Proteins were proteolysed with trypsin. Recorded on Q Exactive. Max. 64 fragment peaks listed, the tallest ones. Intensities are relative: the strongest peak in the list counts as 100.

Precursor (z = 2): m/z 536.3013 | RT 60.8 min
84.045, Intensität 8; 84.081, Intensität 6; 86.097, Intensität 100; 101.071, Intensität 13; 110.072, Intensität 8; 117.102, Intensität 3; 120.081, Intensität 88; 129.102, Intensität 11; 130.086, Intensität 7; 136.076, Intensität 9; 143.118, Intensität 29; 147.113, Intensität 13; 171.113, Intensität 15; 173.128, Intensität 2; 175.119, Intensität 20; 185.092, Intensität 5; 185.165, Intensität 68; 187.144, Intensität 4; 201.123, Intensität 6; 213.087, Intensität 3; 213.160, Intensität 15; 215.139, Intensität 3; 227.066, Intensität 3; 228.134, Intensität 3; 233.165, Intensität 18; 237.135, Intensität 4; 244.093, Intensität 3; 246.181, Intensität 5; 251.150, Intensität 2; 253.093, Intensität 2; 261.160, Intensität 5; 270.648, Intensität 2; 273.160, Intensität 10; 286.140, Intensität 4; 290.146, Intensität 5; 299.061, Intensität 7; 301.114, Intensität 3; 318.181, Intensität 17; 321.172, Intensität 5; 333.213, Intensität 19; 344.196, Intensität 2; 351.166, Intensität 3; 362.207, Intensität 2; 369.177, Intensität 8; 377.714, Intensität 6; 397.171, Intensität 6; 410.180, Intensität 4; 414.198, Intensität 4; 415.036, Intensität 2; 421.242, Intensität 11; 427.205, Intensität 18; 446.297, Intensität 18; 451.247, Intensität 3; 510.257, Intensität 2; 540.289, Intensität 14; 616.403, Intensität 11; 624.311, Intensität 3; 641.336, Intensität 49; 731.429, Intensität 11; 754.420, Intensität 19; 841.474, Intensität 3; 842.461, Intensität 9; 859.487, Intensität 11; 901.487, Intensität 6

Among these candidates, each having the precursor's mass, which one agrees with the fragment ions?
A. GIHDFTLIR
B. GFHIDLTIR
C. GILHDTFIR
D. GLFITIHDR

D: GLFITIHDR. b and y ions matched: 4 for A, 1 for B, 4 for C and 13 for D.

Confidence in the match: 0.99
Peak annotations: imm L/I = 86.10 | imm F = 120.08 | y5 = 641.34 | a2 = 143.12 | y1 = 175.12 | y6 = 754.42 | int. LF-CO = 233.17 | y3 = 427.21 | b3 = 318.18 | b2 = 171.11 | y4 = 540.29 | imm H = 110.07 | y7 = 901.49 | y6 2+ = 377.71 | int. LF = 261.16 | y5 2+ = 321.17 | y2 = 290.15 | int. IT-CO = 187.14 | y3-NH3 = 410.18 | int. IT = 215.14 | y7 2+ = 451.25 | y5-NH3 = 624.31 | int. HD = 253.09 | int. FIT = 362.21 | int. FIT-H2O = 344.20 | int. IH = 251.15 | y4 2+ = 270.65